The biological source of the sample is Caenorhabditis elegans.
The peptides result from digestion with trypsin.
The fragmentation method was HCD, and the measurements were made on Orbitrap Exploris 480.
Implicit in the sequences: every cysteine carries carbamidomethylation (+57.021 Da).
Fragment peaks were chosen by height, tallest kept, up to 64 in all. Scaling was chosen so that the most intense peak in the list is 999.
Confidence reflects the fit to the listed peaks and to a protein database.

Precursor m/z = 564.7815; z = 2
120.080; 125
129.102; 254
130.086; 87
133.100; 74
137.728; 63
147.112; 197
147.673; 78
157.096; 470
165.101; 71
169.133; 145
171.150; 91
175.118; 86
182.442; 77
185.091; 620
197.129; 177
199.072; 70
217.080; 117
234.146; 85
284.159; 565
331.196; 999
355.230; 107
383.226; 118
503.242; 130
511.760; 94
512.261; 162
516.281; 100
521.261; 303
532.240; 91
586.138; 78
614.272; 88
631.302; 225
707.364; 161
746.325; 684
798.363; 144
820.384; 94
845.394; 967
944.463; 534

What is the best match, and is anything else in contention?
SPVVDQGDPSK
Posterior probability: 99%
Other possibilities: none

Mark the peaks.
129.102 (y1-18), 130.086 (y1-17), 147.112 (y1), 157.096 (a2), 169.133 (PV-28 internal), 185.091 (b2), 197.129 (PV internal), 234.146 (y2), 284.159 (b3), 331.196 (y3), 355.230 (a4), 383.226 (b4), 503.242 (y5), 512.261 (y10-18(2+)), 521.261 (y10(2+)), 614.272 (y6-17), 631.302 (y6), 746.325 (y7), 798.363 (b8), 845.394 (y8), 944.463 (y9)

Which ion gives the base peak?
The identity of the m/z 331.196 peak is y3: the last 3 residues (PSK), charge 1+.

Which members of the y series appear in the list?
y1, y2, y3, y5, y6, y7, y8, y9 and y10.

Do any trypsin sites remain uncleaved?
None were missed.